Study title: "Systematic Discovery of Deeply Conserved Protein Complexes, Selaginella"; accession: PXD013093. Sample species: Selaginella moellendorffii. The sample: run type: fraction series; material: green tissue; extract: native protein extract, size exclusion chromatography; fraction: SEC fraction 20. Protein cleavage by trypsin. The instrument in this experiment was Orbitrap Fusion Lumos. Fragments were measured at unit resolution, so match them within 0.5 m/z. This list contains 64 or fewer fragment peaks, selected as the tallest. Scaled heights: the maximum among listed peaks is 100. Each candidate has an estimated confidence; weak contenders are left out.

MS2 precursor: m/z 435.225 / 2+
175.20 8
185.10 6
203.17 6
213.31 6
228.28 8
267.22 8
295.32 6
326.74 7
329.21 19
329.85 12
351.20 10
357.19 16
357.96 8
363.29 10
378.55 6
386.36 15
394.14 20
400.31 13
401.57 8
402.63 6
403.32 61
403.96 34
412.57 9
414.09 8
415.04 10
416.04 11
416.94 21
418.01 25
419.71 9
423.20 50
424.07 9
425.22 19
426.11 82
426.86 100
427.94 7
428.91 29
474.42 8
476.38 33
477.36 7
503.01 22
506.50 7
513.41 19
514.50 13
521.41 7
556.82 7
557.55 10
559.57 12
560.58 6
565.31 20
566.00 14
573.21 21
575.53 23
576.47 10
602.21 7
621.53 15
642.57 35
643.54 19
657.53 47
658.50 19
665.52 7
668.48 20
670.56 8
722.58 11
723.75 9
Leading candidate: M[+15.9949]FVLSEK (80%)
Neutral mass: 868.435 Da
Fragment assignments: a2 (267.22), b2 (295.32), y3 (363.29), b3 (394.14), parent-H2O++ (426.11), y4 (476.38), y4 isotope (477.36), y5 (575.53), y5 isotope (576.47), y6 (722.58)